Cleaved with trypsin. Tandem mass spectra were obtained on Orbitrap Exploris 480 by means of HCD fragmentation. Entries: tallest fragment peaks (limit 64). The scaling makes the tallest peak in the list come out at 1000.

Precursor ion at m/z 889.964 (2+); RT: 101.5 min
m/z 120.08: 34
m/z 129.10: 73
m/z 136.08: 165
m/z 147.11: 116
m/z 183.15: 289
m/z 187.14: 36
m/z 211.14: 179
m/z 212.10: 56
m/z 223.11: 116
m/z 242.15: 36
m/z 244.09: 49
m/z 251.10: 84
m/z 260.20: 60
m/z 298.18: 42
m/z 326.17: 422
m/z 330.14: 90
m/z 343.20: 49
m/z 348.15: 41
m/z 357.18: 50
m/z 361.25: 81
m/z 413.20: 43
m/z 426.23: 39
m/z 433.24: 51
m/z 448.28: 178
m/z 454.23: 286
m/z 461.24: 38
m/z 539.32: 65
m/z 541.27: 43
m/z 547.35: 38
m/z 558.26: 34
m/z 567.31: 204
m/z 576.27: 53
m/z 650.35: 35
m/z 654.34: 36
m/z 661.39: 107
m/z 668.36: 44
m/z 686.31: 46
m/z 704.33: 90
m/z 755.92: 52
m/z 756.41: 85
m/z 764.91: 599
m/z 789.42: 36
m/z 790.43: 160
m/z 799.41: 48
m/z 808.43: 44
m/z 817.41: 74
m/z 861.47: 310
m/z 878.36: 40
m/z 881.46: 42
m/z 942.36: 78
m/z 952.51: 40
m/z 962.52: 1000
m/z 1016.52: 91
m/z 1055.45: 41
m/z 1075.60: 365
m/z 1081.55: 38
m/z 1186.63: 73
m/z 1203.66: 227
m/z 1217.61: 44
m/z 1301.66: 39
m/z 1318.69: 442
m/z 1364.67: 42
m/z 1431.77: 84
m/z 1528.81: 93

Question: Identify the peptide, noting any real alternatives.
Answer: YSPLDQITAENVSTLK [99%]

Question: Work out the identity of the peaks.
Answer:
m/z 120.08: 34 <n/a>
m/z 129.10: 73 <y1-18>
m/z 136.08: 165 <imm(Y)>
m/z 147.11: 116 <y1>
m/z 183.15: 289 <int PL-28>
m/z 187.14: 36 <n/a>
m/z 211.14: 179 <int PL>
m/z 212.10: 56 <n/a>
m/z 223.11: 116 <a2>
m/z 242.15: 36 <int QI>
m/z 244.09: 49 <int DQ>
m/z 251.10: 84 <b2>
m/z 260.20: 60 <y2>
m/z 298.18: 42 <int SPL>
m/z 326.17: 422 <int PLD>
m/z 330.14: 90 <b3-18>
m/z 343.20: 49 <int QIT>
m/z 348.15: 41 <b3>
m/z 357.18: 50 <int LDQ>
m/z 361.25: 81 <y3>
m/z 413.20: 43 <int SPLD>
m/z 426.23: 39 <n/a>
m/z 433.24: 51 <a4>
m/z 448.28: 178 <y4>
m/z 454.23: 286 <int PLDQ>
m/z 461.24: 38 <b4>
m/z 539.32: 65 <n/a>
m/z 541.27: 43 <n/a>
m/z 547.35: 38 <y5>
m/z 558.26: 34 <b5-18>
m/z 567.31: 204 <int PLDQI>
m/z 576.27: 53 <b5>
m/z 650.35: 35 <n/a>
m/z 654.34: 36 <n/a>
m/z 661.39: 107 <y6>
m/z 668.36: 44 <int PLDQIT>
m/z 686.31: 46 <n/a>
m/z 704.33: 90 <b6>
m/z 755.92: 52 <y14-18^2+>
m/z 756.41: 85 <y14-17^2+>
m/z 764.91: 599 <y14^2+>
m/z 789.42: 36 <a7>
m/z 790.43: 160 <y7>
m/z 799.41: 48 <n/a>
m/z 808.43: 44 <y15^2+>
m/z 817.41: 74 <b7>
m/z 861.47: 310 <y8>
m/z 878.36: 40 <n/a>
m/z 881.46: 42 <prec-17^2+>
m/z 942.36: 78 <n/a>
m/z 952.51: 40 <n/a>
m/z 962.52: 1000 <y9>
m/z 1016.52: 91 <n/a>
m/z 1055.45: 41 <n/a>
m/z 1075.60: 365 <y10>
m/z 1081.55: 38 <n/a>
m/z 1186.63: 73 <y11-17>
m/z 1203.66: 227 <y11>
m/z 1217.61: 44 <n/a>
m/z 1301.66: 39 <y12-17>
m/z 1318.69: 442 <y12>
m/z 1364.67: 42 <n/a>
m/z 1431.77: 84 <y13>
m/z 1528.81: 93 <y14>